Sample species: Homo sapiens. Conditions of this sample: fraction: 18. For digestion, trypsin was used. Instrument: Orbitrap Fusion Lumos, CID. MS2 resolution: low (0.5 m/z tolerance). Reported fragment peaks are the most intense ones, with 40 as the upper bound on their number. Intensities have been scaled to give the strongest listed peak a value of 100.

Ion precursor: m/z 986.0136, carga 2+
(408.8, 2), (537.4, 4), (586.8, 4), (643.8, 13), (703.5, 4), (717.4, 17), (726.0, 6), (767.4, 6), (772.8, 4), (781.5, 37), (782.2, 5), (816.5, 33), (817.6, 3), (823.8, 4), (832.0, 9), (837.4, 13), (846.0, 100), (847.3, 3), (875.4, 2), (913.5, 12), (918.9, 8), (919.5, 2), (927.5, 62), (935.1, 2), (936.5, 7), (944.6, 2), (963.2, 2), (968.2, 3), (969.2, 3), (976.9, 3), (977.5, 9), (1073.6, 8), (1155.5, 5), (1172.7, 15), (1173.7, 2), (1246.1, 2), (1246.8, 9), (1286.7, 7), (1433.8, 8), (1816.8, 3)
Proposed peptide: [TMT6plex]-NK[TMT6plex]DQEVNFQEYV
Estimated probability: 99%
Alternative assignments: none in contention
Modified residues: a TMT 6/10/11-plex tag on the N-terminus and a TMT 6/10/11-plex tag on K2
Formula: C82[13C]8H137N19[15N]2O28
Calculated mass: 1970.0151 Da
Intensity explained: 72%
Bonds covered: 8 of 11
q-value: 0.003
Protein match: Protein S100-A6 (S100A6, P06703)
Taxon: Homo sapiens
Neutral mass: 1970.013 Da
Cleavage: one end was not made by the enzyme
Annotated peaks: 586.8: b6++, 643.8: b7++, 717.4: b8++, 781.5: b9++, 816.5: b3, 817.6: b3 isotope, 846.0: b10++, 927.5: b11++ or b4-NH3, 944.6: b4, 976.9: parent-H2O++, 1073.6: b5, 1155.5: y9, 1172.7: b6, 1173.7: b6 isotope, 1286.7: b7, 1433.8: b8